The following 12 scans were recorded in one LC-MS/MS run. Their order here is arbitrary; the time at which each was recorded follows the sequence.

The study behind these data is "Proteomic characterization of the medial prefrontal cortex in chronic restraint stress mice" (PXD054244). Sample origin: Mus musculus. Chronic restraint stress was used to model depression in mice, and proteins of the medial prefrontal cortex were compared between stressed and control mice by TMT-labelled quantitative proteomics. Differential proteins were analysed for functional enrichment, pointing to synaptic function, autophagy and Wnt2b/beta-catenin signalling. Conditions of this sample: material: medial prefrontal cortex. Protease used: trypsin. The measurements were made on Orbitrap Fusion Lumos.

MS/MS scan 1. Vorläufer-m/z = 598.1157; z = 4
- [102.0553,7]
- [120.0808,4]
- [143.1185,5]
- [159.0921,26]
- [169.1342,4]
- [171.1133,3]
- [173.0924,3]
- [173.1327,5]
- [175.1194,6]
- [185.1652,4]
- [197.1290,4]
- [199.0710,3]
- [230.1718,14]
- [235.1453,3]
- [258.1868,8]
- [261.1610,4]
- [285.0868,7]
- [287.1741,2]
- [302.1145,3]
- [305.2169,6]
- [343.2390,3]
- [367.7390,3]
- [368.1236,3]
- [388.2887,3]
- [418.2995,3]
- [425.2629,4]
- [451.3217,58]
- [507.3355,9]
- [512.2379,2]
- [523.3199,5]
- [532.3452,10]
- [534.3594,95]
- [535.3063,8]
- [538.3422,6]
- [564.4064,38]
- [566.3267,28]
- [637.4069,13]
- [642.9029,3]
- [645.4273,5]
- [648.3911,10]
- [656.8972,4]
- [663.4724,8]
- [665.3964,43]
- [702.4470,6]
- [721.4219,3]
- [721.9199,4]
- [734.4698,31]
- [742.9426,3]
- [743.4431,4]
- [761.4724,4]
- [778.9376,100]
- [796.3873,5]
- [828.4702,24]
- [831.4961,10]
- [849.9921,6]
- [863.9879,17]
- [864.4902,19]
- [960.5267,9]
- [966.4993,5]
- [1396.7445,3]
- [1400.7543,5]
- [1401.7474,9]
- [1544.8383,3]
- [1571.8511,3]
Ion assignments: 102.0553 -> Imm-E, 305.2169 -> whole tag, 451.3217 -> y1, 512.2379 -> PGIED internal, 523.3199 -> b6++, 535.3063 -> b2, 564.4064 -> y2, 648.3911 -> b3, 656.8972 -> b9++, 663.4724 -> y3, 721.4219 -> b10++, 721.9199 -> b10++ 13C, 761.4724 -> b4, 778.9376 -> b11++, 828.4702 -> b12++, 863.9879 -> b13++, 864.4902 -> b13++ 13C
Matches:
  (+304.21)-TELLQRPGIEDVAVLK(+304.21) (firm, 99%)
Likely interfering peptide: (+304.21)-LNLGEEVPVIIHR (3+, m/z 598.36): 175.1194 -> y1, 425.2629 -> y3, 532.3452 -> b2, 645.4273 -> b3, 702.4470 -> b4, 734.4698 -> y6, 831.4961 -> b5
Eluted at 44.1 min

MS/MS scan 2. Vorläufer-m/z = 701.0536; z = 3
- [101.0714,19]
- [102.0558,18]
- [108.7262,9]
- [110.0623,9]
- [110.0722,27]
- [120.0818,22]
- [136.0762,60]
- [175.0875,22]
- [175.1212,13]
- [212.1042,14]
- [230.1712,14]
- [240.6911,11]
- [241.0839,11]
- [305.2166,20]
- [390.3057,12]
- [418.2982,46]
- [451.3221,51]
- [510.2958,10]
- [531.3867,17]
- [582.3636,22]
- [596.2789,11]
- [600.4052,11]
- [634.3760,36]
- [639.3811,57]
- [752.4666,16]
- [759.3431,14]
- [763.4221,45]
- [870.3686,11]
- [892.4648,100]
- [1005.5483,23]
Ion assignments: 101.0714 -> Imm-Q, 102.0558 -> Imm-E, 305.2166 -> whole tag, 390.3057 -> a1, 418.2982 -> b1, 451.3221 -> y1, 582.3636 -> y2, 634.3760 -> b3, 639.3811 -> y3, 752.4666 -> y4, 763.4221 -> b4, 892.4648 -> b5, 1005.5483 -> b6
Matches:
  (+304.21)-LTDEELQTDLGMK(+304.21) (firm, 99%)
Eluted at 47.1 min

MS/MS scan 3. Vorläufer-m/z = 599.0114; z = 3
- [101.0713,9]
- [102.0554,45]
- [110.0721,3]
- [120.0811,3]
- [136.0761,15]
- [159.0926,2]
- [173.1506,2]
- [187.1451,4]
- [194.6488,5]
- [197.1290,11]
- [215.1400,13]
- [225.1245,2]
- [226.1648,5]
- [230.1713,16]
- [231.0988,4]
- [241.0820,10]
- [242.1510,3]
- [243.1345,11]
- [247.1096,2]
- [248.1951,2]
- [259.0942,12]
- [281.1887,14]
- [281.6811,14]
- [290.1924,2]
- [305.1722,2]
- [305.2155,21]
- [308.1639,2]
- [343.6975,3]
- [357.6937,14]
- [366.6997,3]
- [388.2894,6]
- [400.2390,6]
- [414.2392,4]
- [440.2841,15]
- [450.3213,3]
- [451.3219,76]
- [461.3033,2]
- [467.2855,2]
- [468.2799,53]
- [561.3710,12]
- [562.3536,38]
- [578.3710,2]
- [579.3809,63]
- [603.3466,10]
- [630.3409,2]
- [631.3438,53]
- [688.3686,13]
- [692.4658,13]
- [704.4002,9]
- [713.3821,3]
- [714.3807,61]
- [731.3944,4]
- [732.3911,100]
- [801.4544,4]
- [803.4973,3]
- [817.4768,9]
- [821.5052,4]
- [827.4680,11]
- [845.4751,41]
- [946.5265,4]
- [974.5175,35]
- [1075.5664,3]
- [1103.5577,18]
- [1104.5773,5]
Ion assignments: 101.0713 -> Imm-Q, 102.0554 -> Imm-E, 136.0761 -> Imm-Y, 187.1451 -> TL-CO internal, 197.1290 -> TL-H2O internal, 215.1400 -> TL internal, 225.1245 -> LE-H2O internal, 226.1648 -> y1++, 231.0988 -> EE-CO internal, 241.0820 -> EE-H2O internal, 242.1510 -> IQ internal, 243.1345 -> LE internal, 259.0942 -> EE internal, 281.6811 -> y2-NH3++, 290.1924 -> y2++, 305.2155 -> whole tag, 440.2841 -> a1, 451.3219 -> y1, 468.2799 -> b1, 561.3710 -> y2-H2O, 562.3536 -> y2-NH3, 579.3809 -> y2, 603.3466 -> a2, 631.3438 -> b2, 692.4658 -> y3, 704.4002 -> a3, 714.3807 -> b3-H2O, 732.3911 -> b3, 803.4973 -> y4-H2O, 817.4768 -> a4, 821.5052 -> y4, 827.4680 -> b4-H2O, 845.4751 -> b4, 946.5265 -> a5, 974.5175 -> b5, 1075.5664 -> a6, 1103.5577 -> b6
Matches:
  (+304.21)-YYTLEEIQK(+304.21) (firm, 99%)
Eluted at 42.3 min

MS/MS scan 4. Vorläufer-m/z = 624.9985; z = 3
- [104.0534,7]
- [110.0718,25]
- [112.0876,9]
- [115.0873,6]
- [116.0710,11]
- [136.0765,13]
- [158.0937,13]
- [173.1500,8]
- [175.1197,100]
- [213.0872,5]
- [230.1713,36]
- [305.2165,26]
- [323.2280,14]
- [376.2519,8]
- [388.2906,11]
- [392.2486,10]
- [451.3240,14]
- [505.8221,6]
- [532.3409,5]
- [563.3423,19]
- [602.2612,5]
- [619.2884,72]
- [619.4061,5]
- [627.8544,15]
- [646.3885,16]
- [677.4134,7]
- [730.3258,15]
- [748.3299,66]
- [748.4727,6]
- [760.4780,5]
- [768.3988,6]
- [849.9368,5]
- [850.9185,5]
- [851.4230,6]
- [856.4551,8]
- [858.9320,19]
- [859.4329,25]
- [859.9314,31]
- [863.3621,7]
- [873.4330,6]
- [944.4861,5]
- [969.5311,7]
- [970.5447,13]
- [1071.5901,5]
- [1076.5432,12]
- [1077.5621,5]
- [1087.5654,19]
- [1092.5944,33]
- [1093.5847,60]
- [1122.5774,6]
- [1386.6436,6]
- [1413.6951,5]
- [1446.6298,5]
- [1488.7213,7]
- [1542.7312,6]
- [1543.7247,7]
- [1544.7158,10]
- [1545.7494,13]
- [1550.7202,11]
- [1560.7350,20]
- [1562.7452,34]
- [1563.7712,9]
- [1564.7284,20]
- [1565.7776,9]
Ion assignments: 104.0534 -> Imm-M, 112.0876 -> Imm-R-NH3, 158.0937 -> y1-NH3, 175.1197 -> y1, 305.2165 -> whole tag, 392.2486 -> b1, 505.8221 -> b3++, 563.3423 -> b4++, 602.2612 -> y5-NH3, 619.2884 -> y5, 627.8544 -> b5++, 730.3258 -> y6-H2O, 748.3299 -> y6, 849.9368 -> b9++, 863.3621 -> y7
Matches:
  (+304.21)-SWK(+304.21)DEPTMDR (firm, 99%)
Eluted at 29.1 min

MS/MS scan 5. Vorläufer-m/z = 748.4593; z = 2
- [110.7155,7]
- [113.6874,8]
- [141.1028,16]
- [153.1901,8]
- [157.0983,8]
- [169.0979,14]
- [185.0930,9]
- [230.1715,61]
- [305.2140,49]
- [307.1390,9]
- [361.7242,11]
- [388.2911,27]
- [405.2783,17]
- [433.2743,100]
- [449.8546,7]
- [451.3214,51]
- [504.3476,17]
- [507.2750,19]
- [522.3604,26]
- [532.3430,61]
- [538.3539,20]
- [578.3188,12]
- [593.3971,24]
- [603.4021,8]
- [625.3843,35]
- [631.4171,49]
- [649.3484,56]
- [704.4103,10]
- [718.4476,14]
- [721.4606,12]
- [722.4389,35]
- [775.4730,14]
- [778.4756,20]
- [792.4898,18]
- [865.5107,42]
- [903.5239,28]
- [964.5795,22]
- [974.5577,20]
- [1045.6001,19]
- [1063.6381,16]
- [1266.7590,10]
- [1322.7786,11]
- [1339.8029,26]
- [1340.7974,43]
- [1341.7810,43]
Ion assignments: 305.2140 -> whole tag, 405.2783 -> a1, 433.2743 -> b1, 451.3214 -> y1, 504.3476 -> a2, 522.3604 -> y2, 532.3430 -> b2, 593.3971 -> y3, 631.4171 -> b3, 718.4476 -> b4, 721.4606 -> y4, 775.4730 -> b5, 778.4756 -> y5, 865.5107 -> y6, 903.5239 -> b6, 964.5795 -> y7, 974.5577 -> b7, 1045.6001 -> b8, 1063.6381 -> y8
Matches:
  (+304.21)-QVVSGQAAK(+304.21) (firm, 99%)
Eluted at 23.3 min

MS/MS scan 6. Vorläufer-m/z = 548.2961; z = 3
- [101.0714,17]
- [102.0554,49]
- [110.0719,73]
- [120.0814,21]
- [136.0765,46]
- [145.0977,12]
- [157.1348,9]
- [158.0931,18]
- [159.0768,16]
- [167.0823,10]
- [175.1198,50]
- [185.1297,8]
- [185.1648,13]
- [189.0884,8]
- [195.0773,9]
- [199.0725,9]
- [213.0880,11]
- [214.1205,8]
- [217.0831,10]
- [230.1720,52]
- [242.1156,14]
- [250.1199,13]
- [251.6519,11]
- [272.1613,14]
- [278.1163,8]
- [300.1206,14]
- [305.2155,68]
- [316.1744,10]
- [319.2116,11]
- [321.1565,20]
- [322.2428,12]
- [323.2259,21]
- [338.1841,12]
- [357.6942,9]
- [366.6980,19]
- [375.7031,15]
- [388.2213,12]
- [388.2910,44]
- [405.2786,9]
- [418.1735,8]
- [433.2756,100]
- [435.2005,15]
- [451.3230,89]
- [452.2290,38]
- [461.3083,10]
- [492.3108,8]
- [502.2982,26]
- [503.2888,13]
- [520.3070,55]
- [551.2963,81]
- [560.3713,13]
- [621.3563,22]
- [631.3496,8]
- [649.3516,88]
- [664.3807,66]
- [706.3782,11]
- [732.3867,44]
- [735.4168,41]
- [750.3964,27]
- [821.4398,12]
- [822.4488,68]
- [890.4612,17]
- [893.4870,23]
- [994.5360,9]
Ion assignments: 101.0714 -> Imm-Q, 102.0554 -> Imm-E, 136.0765 -> Imm-Y, 157.1348 -> AL-CO internal, 158.0931 -> y1-NH3, 159.0768 -> AS internal, 175.1198 -> y1, 185.1297 -> AL internal, 189.0884 -> SE-CO internal, 199.0725 -> SE-H2O internal, 214.1205 -> VN internal, 217.0831 -> SE internal, 250.1199 -> NY-CO internal, 272.1613 -> SAL internal, 278.1163 -> NY internal, 305.2155 -> whole tag, 321.1565 -> y2-NH3, 338.1841 -> y2, 405.2786 -> a1, 433.2756 -> b1, 435.2005 -> y3-NH3, 452.2290 -> y3, 492.3108 -> a2, 502.2982 -> b2-H2O, 520.3070 -> b2, 551.2963 -> y4, 621.3563 -> a3, 649.3516 -> b3, 664.3807 -> y5, 732.3867 -> b4-H2O, 735.4168 -> y6, 750.3964 -> b4, 821.4398 -> b5, 822.4488 -> y7, 890.4612 -> b6-H2O, 893.4870 -> y8, 994.5360 -> y9
Matches:
  (+304.21)-QSETASALVNYR (firm, 99%)
Eluted at 31.4 min

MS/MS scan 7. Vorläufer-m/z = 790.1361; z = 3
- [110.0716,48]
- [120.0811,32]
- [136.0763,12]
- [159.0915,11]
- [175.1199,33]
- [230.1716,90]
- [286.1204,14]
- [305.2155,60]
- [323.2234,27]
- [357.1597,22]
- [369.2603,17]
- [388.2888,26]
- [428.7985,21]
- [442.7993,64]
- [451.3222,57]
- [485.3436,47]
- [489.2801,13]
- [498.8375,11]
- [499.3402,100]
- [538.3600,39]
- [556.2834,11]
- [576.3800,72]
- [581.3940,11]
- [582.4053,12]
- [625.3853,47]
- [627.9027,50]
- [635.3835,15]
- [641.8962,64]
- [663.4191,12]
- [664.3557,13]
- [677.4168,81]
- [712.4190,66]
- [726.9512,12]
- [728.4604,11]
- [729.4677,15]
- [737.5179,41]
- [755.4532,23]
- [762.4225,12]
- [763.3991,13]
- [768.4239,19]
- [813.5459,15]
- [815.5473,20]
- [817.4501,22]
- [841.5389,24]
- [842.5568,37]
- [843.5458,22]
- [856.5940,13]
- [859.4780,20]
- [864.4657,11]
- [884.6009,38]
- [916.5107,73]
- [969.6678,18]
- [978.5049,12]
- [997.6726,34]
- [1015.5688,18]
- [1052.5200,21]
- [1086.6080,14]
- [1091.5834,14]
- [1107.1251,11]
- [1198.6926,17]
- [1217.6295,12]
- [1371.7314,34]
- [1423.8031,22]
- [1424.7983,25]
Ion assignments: 120.0811 -> Imm-F, 286.1204 -> PGM internal, 305.2155 -> whole tag, 357.1597 -> PGMA internal, 369.2603 -> b1++, 442.7993 -> b2++, 451.3222 -> y1, 499.3402 -> b3++, 538.3600 -> y2, 576.3800 -> b5++, 625.3853 -> y3, 641.8962 -> b6++, 677.4168 -> b7++, 712.4190 -> y4, 726.9512 -> b8++, 737.5179 -> b1, 755.4532 -> b9++, 856.5940 -> a2, 859.4780 -> y5, 884.6009 -> b2, 916.5107 -> y6, 969.6678 -> a3, 997.6726 -> b3, 1015.5688 -> y7, 1086.6080 -> y8, 1371.7314 -> y11
Matches:
  (+304.21)-K(+304.21)FLPGMAVGFSSSK(+304.21) (firm, 99%)
Eluted at 43.8 min

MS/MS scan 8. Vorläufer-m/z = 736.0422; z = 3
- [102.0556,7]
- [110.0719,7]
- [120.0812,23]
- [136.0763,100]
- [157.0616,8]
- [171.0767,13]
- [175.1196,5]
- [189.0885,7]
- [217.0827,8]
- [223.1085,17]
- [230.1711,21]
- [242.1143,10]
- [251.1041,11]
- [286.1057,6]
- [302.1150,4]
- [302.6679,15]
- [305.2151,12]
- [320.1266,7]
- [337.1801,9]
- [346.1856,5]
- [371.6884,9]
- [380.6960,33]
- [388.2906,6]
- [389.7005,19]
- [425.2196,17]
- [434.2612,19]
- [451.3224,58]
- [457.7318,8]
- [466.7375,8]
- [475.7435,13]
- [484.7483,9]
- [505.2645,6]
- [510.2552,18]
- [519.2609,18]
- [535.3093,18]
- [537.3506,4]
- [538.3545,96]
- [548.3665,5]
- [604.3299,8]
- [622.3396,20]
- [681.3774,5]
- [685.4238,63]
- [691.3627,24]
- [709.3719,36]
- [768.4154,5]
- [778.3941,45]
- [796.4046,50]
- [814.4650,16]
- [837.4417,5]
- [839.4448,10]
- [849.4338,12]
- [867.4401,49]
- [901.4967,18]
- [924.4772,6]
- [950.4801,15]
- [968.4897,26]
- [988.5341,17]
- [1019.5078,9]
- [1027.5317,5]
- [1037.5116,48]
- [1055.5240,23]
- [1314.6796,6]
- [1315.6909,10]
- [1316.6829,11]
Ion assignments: 102.0556 -> Imm-E, 120.0812 -> Imm-F, 136.0763 -> Imm-Y, 171.0767 -> TS-H2O internal, 189.0885 -> TS internal, 217.0827 -> SE internal, 223.1085 -> SY-CO internal, 251.1041 -> SY internal, 305.2151 -> whole tag, 434.2612 -> b1, 451.3224 -> y1, 535.3093 -> b2, 538.3545 -> y2, 604.3299 -> b3-H2O, 622.3396 -> b3, 681.3774 -> a4, 685.4238 -> y3, 691.3627 -> b4-H2O, 709.3719 -> b4, 778.3941 -> b5-H2O, 796.4046 -> b5, 814.4650 -> y4, 839.4448 -> a6, 849.4338 -> b6-H2O, 867.4401 -> b6, 901.4967 -> y5, 950.4801 -> b7-H2O, 968.4897 -> b7, 988.5341 -> y6, 1027.5317 -> a8, 1037.5116 -> b8-H2O, 1055.5240 -> b8
Matches:
  (+304.21)-ETSSSATSYSSEFSK(+304.21) (firm, 99%)
Eluted at 32.4 min

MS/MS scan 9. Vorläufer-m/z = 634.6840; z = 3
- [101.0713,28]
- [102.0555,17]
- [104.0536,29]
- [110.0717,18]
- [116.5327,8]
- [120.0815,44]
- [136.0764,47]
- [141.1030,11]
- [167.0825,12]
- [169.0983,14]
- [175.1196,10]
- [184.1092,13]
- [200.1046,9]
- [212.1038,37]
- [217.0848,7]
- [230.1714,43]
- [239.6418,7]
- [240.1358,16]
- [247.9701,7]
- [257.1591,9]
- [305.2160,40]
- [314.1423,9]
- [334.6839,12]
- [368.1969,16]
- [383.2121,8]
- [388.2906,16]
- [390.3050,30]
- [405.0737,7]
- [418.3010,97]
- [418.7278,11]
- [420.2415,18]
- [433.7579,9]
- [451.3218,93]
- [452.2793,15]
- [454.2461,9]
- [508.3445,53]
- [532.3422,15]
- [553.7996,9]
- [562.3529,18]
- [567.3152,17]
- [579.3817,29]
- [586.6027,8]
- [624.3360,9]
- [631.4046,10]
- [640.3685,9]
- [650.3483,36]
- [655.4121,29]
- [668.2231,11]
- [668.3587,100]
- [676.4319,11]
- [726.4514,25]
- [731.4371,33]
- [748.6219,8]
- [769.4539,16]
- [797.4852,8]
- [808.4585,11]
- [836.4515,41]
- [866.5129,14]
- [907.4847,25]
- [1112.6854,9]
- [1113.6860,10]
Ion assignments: 102.0555 -> Imm-E, 104.0536 -> Imm-M, 120.0815 -> Imm-F, 305.2160 -> whole tag, 390.3050 -> a1, 418.3010 -> b1, 433.7579 -> y5++, 451.3218 -> y1, 508.3445 -> y2, 655.4121 -> y3, 731.4371 -> b4, 769.4539 -> y4, 866.5129 -> y5
Matches:
  (+304.21)-IPSEMSSPNFGK(+304.21) (firm, 99%)
Likely interfering peptide: (+304.21)-DFTPAAQAAFQK(+304.21) (3+, m/z 635.03): 567.3152 -> b2, 579.3817 -> y2, 668.3587 -> b3, 726.4514 -> y3, 797.4852 -> y4, 836.4515 -> b5, 907.4847 -> b6
Eluted at 40.2 min

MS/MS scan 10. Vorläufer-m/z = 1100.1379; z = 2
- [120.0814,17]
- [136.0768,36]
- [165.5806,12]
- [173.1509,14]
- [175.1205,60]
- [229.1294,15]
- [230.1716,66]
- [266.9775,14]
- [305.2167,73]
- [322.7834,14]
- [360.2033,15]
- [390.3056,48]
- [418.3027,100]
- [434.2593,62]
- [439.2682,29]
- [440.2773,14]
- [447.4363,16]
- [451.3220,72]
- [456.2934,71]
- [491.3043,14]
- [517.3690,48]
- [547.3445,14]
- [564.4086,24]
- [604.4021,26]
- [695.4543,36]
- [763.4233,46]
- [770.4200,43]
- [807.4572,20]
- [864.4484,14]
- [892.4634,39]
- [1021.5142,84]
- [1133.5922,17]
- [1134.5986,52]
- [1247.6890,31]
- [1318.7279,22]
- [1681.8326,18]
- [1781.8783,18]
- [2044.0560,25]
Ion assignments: 305.2167 -> whole tag, 434.2593 -> b1, 451.3220 -> y1, 547.3445 -> b2, 564.4086 -> y2, 695.4543 -> y3, 763.4233 -> b4, 892.4634 -> b5, 1021.5142 -> b6, 1134.5986 -> b7, 1247.6890 -> b8, 1318.7279 -> b9
Matches:
  (+304.21)-ELTDEEILASVMIK(+304.21) (good, 90%)
Eluted at 57.9 min

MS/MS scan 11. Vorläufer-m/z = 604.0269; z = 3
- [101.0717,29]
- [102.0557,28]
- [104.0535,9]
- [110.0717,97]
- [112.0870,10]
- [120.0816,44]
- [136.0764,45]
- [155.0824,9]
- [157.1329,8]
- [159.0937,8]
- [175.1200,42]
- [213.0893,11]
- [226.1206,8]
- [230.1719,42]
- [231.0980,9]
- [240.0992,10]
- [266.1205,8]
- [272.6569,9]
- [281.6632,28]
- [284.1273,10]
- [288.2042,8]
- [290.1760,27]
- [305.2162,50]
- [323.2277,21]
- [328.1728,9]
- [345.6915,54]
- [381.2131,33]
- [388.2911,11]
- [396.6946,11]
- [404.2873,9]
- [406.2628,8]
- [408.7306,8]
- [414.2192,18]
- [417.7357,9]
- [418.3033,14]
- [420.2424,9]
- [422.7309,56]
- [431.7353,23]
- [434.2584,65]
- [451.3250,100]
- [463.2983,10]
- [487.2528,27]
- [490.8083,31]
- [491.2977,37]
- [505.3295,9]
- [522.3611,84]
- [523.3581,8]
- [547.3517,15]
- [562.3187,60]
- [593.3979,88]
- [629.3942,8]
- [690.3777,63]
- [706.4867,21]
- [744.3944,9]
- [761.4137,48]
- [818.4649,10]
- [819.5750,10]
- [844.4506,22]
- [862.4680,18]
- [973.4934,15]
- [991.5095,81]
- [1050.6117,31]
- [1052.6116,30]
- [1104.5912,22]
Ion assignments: 101.0717 -> Imm-Q, 102.0557 -> Imm-E, 213.0893 -> TE-H2O internal, 231.0980 -> TE internal, 305.2162 -> whole tag, 406.2628 -> a1, 434.2584 -> b1, 451.3250 -> y1, 505.3295 -> y2-NH3, 522.3611 -> y2, 562.3187 -> b2, 593.3979 -> y3, 690.3777 -> b3, 706.4867 -> y4, 744.3944 -> b4-NH3, 761.4137 -> b4, 819.5750 -> y5, 844.4506 -> b5-H2O, 862.4680 -> b5, 973.4934 -> b6-H2O, 991.5095 -> b6, 1104.5912 -> b7
Matches:
  (+304.21)-EQQATELLAAK(+304.21) (firm, 99%)
Eluted at 38.2 min

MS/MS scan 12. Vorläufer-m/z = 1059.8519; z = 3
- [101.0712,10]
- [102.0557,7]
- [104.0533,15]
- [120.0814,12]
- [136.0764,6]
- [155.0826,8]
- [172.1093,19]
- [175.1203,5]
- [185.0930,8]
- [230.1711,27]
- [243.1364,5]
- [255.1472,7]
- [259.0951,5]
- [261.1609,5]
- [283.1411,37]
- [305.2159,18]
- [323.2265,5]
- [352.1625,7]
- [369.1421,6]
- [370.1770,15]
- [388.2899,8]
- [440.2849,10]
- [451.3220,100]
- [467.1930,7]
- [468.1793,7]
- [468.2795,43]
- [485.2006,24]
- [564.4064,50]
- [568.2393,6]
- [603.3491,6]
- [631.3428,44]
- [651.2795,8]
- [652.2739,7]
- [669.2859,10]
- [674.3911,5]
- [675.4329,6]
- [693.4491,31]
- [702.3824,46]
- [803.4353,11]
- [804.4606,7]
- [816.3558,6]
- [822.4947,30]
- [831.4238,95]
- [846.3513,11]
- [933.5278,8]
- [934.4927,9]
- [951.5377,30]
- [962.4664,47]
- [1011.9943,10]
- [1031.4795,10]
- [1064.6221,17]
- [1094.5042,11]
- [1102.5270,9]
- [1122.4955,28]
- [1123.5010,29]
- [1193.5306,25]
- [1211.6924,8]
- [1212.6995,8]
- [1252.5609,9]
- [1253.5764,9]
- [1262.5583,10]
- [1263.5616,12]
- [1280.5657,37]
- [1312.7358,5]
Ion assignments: 101.0712 -> Imm-Q, 102.0557 -> Imm-E, 104.0533 -> Imm-M, 120.0814 -> Imm-F, 136.0764 -> Imm-Y, 155.0826 -> PG internal, 185.0930 -> SP internal, 243.1364 -> LE internal, 259.0951 -> EE internal, 261.1609 -> FL internal, 283.1411 -> PGQ internal, 305.2159 -> whole tag, 440.2849 -> a1, 451.3220 -> y1, 468.2795 -> b1, 485.2006 -> PGQSD internal, 564.4064 -> y2, 603.3491 -> a2, 631.3428 -> b2, 674.3911 -> a3, 675.4329 -> y3-H2O, 693.4491 -> y3, 702.3824 -> b3, 822.4947 -> y4, 831.4238 -> b4, 933.5278 -> y5-H2O, 951.5377 -> y5, 962.4664 -> b5, 1064.6221 -> y6, 1094.5042 -> a6, 1122.4955 -> b6, 1123.5010 -> b6 13C, 1193.5306 -> b7, 1211.6924 -> y7, 1212.6995 -> y7 13C, 1262.5583 -> b8-H2O, 1263.5616 -> b8-H2O 13C, 1280.5657 -> b8, 1312.7358 -> y8
Matches:
  (+304.21)-YYAEMC(+57.02)ASPGQSDTTFLEEELK(+304.21) (firm, 99%)
Eluted at 51.6 min